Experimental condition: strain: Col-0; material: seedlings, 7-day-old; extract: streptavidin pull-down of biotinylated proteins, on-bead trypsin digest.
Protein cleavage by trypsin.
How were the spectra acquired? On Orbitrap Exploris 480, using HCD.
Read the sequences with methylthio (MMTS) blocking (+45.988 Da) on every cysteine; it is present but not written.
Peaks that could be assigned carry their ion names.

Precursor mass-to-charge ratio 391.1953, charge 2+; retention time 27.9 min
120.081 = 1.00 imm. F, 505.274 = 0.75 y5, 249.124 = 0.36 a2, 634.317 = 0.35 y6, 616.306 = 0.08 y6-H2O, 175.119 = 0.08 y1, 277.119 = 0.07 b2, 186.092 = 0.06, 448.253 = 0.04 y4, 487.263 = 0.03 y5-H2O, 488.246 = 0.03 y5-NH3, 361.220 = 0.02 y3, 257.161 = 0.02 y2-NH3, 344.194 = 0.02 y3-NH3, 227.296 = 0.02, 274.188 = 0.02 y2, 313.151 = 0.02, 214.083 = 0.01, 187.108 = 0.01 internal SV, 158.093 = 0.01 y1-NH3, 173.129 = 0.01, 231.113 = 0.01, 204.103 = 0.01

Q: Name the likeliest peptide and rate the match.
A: FEGSSVR (confidence 0.99)

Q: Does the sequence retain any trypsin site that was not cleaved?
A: No missed cleavages.

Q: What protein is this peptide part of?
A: Bms1-type G domain-containing protein (AXX17_At1g06360, A0A178WK84), residues 954 to 960 (other genes whose proteins hold it: 5).

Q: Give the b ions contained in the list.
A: b2.

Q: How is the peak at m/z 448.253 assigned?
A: The ion observed at m/z 448.253 is y4. It represents the last 4 residues (SSVR), charge 1+.